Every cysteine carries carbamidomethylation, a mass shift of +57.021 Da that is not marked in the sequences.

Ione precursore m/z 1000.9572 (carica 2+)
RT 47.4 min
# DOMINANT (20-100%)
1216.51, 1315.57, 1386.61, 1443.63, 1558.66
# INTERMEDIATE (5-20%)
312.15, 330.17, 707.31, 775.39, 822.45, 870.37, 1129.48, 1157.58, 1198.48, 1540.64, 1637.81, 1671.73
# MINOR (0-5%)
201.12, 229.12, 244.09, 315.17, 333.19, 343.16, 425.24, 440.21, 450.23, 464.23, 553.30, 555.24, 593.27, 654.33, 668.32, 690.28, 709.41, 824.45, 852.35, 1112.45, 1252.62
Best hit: DLTLN(deam)GAVSQMYNEMASR, almost certain, 99%
Mods: deamidation on N5; Share of listed intensity explained: 84%; Backbone bonds with an ion: 13 of 17; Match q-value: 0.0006; Protein: 60S ribosomal protein L18a (PPAR00522_LOCUS14045, A0A7S0YJ75); Position in protein: 101-118; Precursor neutral mass: 1999.900 Da; Stretches of unproven order: D1-L2, Q10-M11, A16-R18
Labelled peaks: 201.12 [a2] | 229.12 [b2] | 244.09 [int NE] | 312.15 [b3-H2O] | 315.17 [int VSQ] | 330.17 [b3] | 333.19 [y3] | 343.16 [int N(deam)GAV] | 425.24 [b4-H2O] | 464.23 [y4] | 593.27 [y5] | 668.32 [b7-H2O] | 690.28 [y6-NH3] | 707.31 [y6] | 870.37 [y7] | 1112.45 [y9-NH3] | 1129.48 [y9] | 1216.51 [y10] | 1315.57 [y11] | 1386.61 [y12] | 1443.63 [y13] | 1540.64 [y14-H2O] | 1558.66 [y14] | 1671.73 [y15]

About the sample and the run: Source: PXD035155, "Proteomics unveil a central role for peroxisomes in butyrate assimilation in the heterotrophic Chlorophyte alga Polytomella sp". Sample: Polytomella sp. SAG 198.80. Conditions of this sample: strain: SAG 198.80; material: cells; medium: HAP medium with acetate (1 gC/L); time: exponential growth phase. The digestion used trypsin. The instrument was Q Exactive HF.